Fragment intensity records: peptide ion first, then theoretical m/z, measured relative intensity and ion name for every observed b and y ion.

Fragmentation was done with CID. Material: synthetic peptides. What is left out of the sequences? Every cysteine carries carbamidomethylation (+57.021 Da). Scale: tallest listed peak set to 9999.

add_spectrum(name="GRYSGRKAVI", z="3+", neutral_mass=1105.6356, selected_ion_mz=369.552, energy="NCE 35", mz=[107.569, 132.102, 189.100, 214.130, 215.655, 231.170, 261.127, 293.705, 322.216, 339.178, 377.193, 403.225, 430.302, 438.744, 464.225, 488.278, 521.247, 525.314, 586.404, 643.425, 677.348, 730.457, 805.443, 876.480, 893.520], intensity=[1, 718, 4, 53, 6, 102, 6, 7, 27, 185, 24, 333, 316, 1527, 40, 9999, 10, 1, 1, 10, 20, 10, 1, 1, 2], ion=["b2²⁺", "y1", "b3²⁺", "b2", "y4²⁺", "y2", "b5²⁺", "y5²⁺", "y6²⁺", "b6²⁺", "b3", "b7²⁺", "y4", "b8²⁺", "b4", "b9²⁺", "b5", "y9²⁺", "y5", "y6", "b6", "y7", "b7", "b8", "y8"])

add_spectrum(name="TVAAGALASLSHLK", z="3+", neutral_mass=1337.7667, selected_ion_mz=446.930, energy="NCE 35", mz=[147.113, 199.132, 201.123, 260.197, 272.160, 299.190, 342.706, 343.198, 378.224, 397.256, 400.219, 434.766, 470.285, 471.256, 484.288, 498.795, 534.314, 540.296, 569.833, 584.340, 596.838, 597.372, 619.367, 655.377, 684.404, 742.409, 755.441, 855.493, 868.525, 1079.584, 1138.658], intensity=[44, 72, 1603, 87, 165, 31, 38, 82, 65, 44, 38, 51, 24, 19, 111, 292, 740, 48, 9999, 49, 12, 37, 290, 32, 112, 14, 68, 2, 30, 3, 2], ion=["y1", "y3²⁺", "b2", "y2", "b3", "y5²⁺", "y6²⁺", "b4", "y7²⁺", "y3", "b5", "y8²⁺", "y9²⁺", "b6", "y4", "y10²⁺", "y11²⁺", "b12²⁺", "y12²⁺", "b7", "b13²⁺", "y5", "y13²⁺", "b8", "y6", "b9", "y7", "b10", "y8", "b12", "y12"])

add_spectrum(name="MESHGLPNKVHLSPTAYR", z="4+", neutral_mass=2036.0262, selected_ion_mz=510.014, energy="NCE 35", mz=[175.119, 205.113, 243.094, 261.090, 304.164, 315.503, 328.147, 332.164, 338.182, 347.680, 348.122, 348.526, 365.187, 391.224, 404.222, 409.219, 429.239, 433.695, 448.568, 461.589, 472.751, 477.578, 485.181, 499.284, 510.267, 518.291, 522.285, 542.203, 543.612, 547.277, 563.978, 567.291, 586.333, 592.988, 607.320, 615.806, 621.645, 636.003, 643.354, 655.287, 672.348, 691.881, 694.352, 715.864, 748.423, 752.340, 764.390, 776.933, 807.436, 845.463, 850.433, 866.383, 888.979, 944.495, 1043.563, 1093.546, 1171.658], intensity=[443, 84, 439, 1052, 6689, 292, 646, 210, 698, 805, 365, 365, 249, 455, 455, 1315, 394, 1053, 1778, 3198, 2214, 9999, 1472, 1749, 33, 544, 747, 864, 591, 372, 1564, 573, 1376, 6240, 7128, 3098, 823, 8119, 1415, 2617, 1953, 2763, 1579, 7470, 171, 147, 51, 1200, 427, 123, 68, 97, 52, 58, 66, 24, 30], ion=["y1", "y3²⁺", "b4²⁺", "b2", "y5²⁺", "y8³⁺", "b6²⁺", "b9³⁺", "y2", "y6²⁺", "b3", "y9³⁺", "b10³⁺", "y10³⁺", "y7²⁺", "y3", "y11³⁺", "b8²⁺", "b12³⁺", "y12³⁺", "y8²⁺", "b13³⁺", "b4", "y13³⁺", "y4", "y14³⁺", "y9²⁺", "b5", "b15³⁺", "b10²⁺", "y15³⁺", "b16³⁺", "y10²⁺", "y16³⁺", "y5", "b11²⁺", "b17³⁺", "y17³⁺", "y11²⁺", "b6", "b12²⁺", "y12²⁺", "y6", "b13²⁺", "y13²⁺", "b7", "b14²⁺", "y14²⁺", "y7", "y15²⁺", "b16²⁺", "b8", "y16²⁺", "y8", "y9", "b10", "y10"])

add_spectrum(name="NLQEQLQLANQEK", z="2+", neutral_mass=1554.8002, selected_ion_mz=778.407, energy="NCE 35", mz=[228.134, 276.155, 356.193, 404.214, 472.264, 485.235, 518.257, 536.293, 589.294, 600.815, 613.294, 664.844, 702.378, 721.386, 726.378, 830.437, 854.437, 943.521, 967.521, 1038.558, 1071.579, 1152.601, 1200.622, 1280.659, 1328.680, 1409.702, 1441.765], intensity=[145, 543, 1000, 1049, 45, 1252, 9999, 76, 7172, 71, 1297, 5087, 7494, 967, 4580, 7084, 2968, 4675, 3332, 6650, 3242, 1406, 4411, 1310, 1415, 1720, 11], ion=["b2", "y2", "b3", "y3", "y8²⁺", "b4", "y4", "y9²⁺", "y5", "y10²⁺", "b5", "y11²⁺", "y6", "y12²⁺", "b6", "y7", "b7", "y8", "b8", "b9", "y9", "b10", "y10", "b11", "y11", "b12", "y12"])

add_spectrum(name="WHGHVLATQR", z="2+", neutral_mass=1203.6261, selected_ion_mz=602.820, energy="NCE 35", mz=[175.119, 303.178, 324.146, 344.211, 381.167, 401.211, 404.225, 441.251, 451.735, 475.262, 509.781, 515.765, 518.226, 588.346, 617.294, 687.415, 730.378, 801.415, 824.474, 881.495, 902.463, 1018.554, 1030.522], intensity=[98, 278, 5439, 98, 662, 708, 517, 424, 188, 1369, 3755, 100, 774, 3071, 1404, 1474, 1037, 492, 1722, 9999, 122, 157, 489], ion=["y1", "y2", "b2", "y6²⁺", "b3", "b7²⁺", "y3", "y8²⁺", "b8²⁺", "y4", "y9²⁺", "b9²⁺", "b4", "y5", "b5", "y6", "b6", "b7", "y7", "y8", "b8", "y9", "b9"])

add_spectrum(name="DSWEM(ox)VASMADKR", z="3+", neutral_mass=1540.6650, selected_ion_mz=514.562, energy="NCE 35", mz=[152.111, 175.119, 203.066, 245.143, 303.214, 310.663, 354.179, 389.697, 418.241, 439.232, 489.278, 512.749, 518.188, 577.271, 620.318, 665.224, 670.310, 684.284, 707.350, 713.826, 764.292, 778.388, 835.329, 877.456, 922.361, 1053.402], intensity=[89, 1258, 614, 225, 1550, 172, 691, 737, 154, 673, 571, 96, 35, 7538, 615, 2302, 9999, 160, 431, 166, 105, 214, 120, 38, 40, 24], ion=["y2²⁺", "y1", "b2", "y4²⁺", "y2", "y5²⁺", "y6²⁺", "y7²⁺", "y3", "y8²⁺", "y4", "y9²⁺", "b4", "y10²⁺", "y5", "b5", "y11²⁺", "b12²⁺", "y6", "y12²⁺", "b6", "y7", "b7", "y8", "b8", "b9"])

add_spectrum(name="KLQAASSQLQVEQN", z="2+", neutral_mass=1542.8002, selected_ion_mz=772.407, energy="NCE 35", mz=[242.186, 261.119, 370.245, 390.162, 407.725, 441.282, 464.267, 489.230, 512.319, 528.296, 577.830, 599.351, 617.289, 642.351, 686.383, 706.381, 730.373, 814.442, 858.432, 927.526, 945.464, 1032.496, 1055.584, 1103.533, 1154.653, 1174.570, 1283.695, 1302.628, 1411.754, 1415.713], intensity=[200, 939, 650, 1388, 37, 648, 52, 1761, 2751, 300, 1273, 2225, 2203, 1885, 1068, 6205, 1910, 2654, 696, 4987, 1451, 2350, 6391, 849, 9999, 989, 4726, 496, 114, 14], ion=["b2", "y2", "b3", "y3", "b8²⁺", "b4", "b9²⁺", "y4", "b5", "b10²⁺", "b11²⁺", "b6", "y5", "b12²⁺", "b7", "b13²⁺", "y6", "b8", "y7", "b9", "y8", "y9", "b10", "y10", "b11", "y11", "b12", "y12", "b13", "y13"])

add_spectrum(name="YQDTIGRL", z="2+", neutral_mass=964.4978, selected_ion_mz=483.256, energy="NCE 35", mz=[280.182, 288.203, 292.129, 337.695, 345.224, 401.725, 407.156, 417.709, 458.309, 508.204, 559.356, 621.288, 674.383, 678.309, 802.442, 834.410], intensity=[6, 150, 4025, 3, 2250, 446, 1141, 1472, 1099, 388, 1604, 502, 9999, 50, 234, 136], ion=["y5²⁺", "y2", "b2", "y6²⁺", "y3", "y7²⁺", "b3", "b7²⁺", "y4", "b4", "y5", "b5", "y6", "b6", "y7", "b7"])